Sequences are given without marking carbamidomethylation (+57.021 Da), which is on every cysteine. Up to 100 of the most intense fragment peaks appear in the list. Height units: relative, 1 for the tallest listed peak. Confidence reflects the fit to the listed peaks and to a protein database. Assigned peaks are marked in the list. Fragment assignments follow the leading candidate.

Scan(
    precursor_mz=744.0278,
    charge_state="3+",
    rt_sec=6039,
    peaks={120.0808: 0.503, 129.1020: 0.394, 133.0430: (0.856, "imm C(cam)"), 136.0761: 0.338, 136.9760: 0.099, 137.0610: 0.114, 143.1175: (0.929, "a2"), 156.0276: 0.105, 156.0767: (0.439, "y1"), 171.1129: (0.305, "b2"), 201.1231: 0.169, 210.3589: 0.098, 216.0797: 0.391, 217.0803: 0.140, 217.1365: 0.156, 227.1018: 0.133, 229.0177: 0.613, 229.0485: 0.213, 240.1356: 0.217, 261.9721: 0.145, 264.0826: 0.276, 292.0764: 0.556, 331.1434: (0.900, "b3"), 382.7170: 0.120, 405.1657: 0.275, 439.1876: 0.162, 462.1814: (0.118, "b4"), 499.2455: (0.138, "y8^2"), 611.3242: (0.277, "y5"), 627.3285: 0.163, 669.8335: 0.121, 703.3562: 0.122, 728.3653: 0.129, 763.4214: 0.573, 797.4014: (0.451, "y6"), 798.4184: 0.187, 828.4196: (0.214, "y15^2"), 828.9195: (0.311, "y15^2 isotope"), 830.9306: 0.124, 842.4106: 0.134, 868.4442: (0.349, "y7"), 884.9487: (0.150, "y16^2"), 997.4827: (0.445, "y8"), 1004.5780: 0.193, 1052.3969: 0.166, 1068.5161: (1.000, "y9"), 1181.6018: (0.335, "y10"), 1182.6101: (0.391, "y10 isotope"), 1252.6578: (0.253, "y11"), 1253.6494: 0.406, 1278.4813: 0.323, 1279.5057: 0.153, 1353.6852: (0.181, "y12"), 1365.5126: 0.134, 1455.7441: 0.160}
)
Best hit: AVCMLSNTTAIAEAWARLDH
Chance of being right: 99%
Formula: C95H152N28O30S2
Calculated monoisotopic mass: 2229.0671 Da
Precursor error: -2.5 ppm
Intensity explained: 49%
Bond coverage: 13 of 19
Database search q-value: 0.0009
Measured neutral mass: 2229.062 Da
Cleavage: one end was not made by the enzyme

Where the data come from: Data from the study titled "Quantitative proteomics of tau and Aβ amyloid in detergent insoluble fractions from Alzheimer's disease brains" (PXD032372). The sample was sourced from Homo sapiens. Sarkosyl-insoluble pellets from frontal cortex of Alzheimer's disease brains were analysed by quantitative proteomics to measure amyloid-beta and tau peptides and their modifications. All runs are from AD brains; there is no control group. Conditions of this sample: material: frontal cortex; clinical group: Alzheimer's disease. The digestion used Lys-N. Fragment spectra were generated by HCD and measured on Orbitrap Eclipse.